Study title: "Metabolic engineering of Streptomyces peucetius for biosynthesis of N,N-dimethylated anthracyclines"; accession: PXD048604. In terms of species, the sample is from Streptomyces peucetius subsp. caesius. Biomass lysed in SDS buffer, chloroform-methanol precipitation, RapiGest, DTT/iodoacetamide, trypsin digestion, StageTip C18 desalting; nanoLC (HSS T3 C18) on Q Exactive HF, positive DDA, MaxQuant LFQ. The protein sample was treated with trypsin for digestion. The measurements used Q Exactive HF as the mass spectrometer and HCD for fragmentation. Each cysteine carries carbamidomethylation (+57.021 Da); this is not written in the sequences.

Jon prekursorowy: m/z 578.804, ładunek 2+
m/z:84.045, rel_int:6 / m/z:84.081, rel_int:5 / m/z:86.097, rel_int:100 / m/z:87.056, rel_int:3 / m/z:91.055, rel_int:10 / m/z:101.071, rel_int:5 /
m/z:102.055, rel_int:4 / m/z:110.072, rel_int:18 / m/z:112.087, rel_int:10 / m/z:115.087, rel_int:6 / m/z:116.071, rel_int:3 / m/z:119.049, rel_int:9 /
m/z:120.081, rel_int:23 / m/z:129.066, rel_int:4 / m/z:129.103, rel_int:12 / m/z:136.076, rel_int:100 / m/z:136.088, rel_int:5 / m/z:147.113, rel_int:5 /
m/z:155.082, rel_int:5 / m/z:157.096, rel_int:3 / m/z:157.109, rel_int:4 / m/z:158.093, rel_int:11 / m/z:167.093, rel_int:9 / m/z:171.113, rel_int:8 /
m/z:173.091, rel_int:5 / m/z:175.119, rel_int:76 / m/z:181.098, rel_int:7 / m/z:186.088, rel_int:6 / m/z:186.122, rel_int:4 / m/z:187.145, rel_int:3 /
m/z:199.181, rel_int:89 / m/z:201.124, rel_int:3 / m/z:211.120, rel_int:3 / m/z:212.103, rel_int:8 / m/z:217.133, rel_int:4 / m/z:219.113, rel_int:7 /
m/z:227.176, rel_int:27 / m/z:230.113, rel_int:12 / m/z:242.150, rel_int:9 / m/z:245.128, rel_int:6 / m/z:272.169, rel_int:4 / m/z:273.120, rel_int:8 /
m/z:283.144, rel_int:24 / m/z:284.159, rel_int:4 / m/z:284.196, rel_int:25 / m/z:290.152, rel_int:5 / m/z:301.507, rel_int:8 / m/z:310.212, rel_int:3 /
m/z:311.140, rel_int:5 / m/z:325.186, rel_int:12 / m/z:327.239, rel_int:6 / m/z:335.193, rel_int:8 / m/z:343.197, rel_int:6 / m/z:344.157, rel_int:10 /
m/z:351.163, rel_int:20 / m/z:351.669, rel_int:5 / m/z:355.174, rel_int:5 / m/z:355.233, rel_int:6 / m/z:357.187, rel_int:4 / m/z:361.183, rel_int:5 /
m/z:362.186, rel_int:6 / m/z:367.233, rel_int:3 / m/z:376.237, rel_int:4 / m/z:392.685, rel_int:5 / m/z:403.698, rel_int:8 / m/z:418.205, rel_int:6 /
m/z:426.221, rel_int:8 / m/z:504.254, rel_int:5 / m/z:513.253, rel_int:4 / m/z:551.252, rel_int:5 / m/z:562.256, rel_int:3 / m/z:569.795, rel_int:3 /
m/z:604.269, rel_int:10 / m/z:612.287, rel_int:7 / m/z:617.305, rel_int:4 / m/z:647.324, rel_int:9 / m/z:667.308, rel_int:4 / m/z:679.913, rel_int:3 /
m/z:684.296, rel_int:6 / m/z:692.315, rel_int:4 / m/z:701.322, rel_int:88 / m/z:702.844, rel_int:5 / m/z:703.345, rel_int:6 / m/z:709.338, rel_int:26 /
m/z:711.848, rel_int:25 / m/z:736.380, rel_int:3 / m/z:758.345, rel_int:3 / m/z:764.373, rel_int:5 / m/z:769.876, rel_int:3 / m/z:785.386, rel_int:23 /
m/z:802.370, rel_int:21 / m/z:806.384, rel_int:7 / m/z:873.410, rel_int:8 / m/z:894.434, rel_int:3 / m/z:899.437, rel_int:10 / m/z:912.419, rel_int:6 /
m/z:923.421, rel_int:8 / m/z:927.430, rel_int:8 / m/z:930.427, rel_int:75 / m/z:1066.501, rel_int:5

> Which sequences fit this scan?
LLGATPGEQDR
Confidence in the match: 0.99

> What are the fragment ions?
84.05 = imm E-H2O | 86.10 = imm L/I | 101.07 = imm Q | 102.06 = imm E | 112.09 = imm R-NH3 | 129.07 = int GA | 155.08 = int PG | 157.11 = y1-H2O | 158.09 = y1-NH3 | 171.11 = int LG | 173.09 = int AT | 175.12 = y1 | 199.18 = a2 | 212.10 = int GAT-H2O | 227.18 = b2 | 230.11 = int GAT | 242.15 = int LGA | 273.12 = y2-NH3 | 284.20 = b3 | 327.24 = a4 | 343.20 = int LGAT | 351.16 = y6 2+ | 355.23 = b4 | 392.69 = y7-H2O 2+ | 418.21 = y3 | 513.25 = y10-H2O 2+ | 569.80 = precursor-H2O 2+ | 604.27 = y5 | 684.30 = y6-NH3 | 701.32 = y6 | 802.37 = y7 | 873.41 = y8 | 912.42 = y9-H2O | 930.43 = y9